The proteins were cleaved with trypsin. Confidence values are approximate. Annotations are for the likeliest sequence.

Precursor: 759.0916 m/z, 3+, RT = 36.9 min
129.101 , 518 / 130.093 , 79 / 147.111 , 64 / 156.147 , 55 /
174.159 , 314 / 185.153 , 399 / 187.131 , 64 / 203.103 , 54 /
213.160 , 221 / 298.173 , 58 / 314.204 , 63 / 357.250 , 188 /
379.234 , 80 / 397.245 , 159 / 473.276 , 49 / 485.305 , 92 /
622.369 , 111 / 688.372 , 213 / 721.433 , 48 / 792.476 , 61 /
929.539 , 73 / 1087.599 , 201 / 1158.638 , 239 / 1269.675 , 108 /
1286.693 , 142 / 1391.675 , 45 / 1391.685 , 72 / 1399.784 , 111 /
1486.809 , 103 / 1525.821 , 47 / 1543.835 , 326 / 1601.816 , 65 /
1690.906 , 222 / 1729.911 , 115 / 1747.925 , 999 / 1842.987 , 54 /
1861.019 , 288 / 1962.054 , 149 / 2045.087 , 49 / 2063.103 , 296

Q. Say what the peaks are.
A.
1747.925,y18
129.101,y1-18
1543.835,y16
2063.103,y21
1861.019,y19
1158.638,y12
1690.906,y17
213.160,b2
688.372,y21^3+
1087.599,y11
357.250,y3
397.245,b4-18
1962.054,y20
1286.693,y13
1729.911,y18-18
1399.784,y14
622.369,y6
1269.675,y13-17
1486.809,y15
485.305,y5
929.539,y9
147.111,y1
314.204,b3
792.476,y8
1842.987,y19-18
203.103,int. TT
2045.087,y21-18
721.433,y7
1525.821,y16-18

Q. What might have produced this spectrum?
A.
- LVTTIGFGSLQAGTHAVHGAPLK (99%)